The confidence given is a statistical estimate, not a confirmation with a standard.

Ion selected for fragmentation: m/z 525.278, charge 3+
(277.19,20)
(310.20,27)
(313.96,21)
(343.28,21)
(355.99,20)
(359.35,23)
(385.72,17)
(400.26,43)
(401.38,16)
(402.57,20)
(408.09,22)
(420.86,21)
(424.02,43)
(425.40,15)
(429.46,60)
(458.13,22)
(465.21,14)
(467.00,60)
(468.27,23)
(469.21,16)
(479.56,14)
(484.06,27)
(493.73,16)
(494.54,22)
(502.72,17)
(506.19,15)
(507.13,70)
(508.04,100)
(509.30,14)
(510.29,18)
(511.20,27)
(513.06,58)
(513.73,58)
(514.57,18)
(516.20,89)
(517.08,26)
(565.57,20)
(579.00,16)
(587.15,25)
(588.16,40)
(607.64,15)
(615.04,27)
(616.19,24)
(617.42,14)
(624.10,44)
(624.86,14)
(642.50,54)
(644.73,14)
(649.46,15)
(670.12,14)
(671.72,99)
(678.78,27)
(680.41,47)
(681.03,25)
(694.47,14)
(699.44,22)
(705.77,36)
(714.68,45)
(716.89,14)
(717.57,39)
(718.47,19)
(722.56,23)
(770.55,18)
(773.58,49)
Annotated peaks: 343.28 y3, 385.72 y7^2, 400.26 y4, 401.38 y4 M+1, 425.40 b4, 429.46 y8^2, 467.00 b8^2, 493.73 y9^2, 588.16 b10^2 or b5, 624.10 y11^2, 642.50 y6, 680.41 y12^2, 699.44 b6-H2O, 714.68 b13^2, 717.57 b6, 718.47 b6 M+1, 770.55 y7
Proposed sequence: ITLPYESQNQGPVK
Conf.: 99%
Chemical formula: C70H112N18O23
Calculated monoisotopic mass: 1572.8148 Da
Backbone bonds with an ion: 10 of 13
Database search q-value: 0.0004
From protein: Ig-like domain (Group 3) (SAMN02745229_03264, A0A1M6C3D4)
Residues: 541-554
Organism: Butyrivibrio fibrisolvens
Order not shown by the fragments: I1-T2, N9-Q10, P12-V13

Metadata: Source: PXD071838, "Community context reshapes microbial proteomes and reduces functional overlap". Digested with trypsin. Fragmentation used: CID. MS2 resolution: low (0.5 m/z tolerance).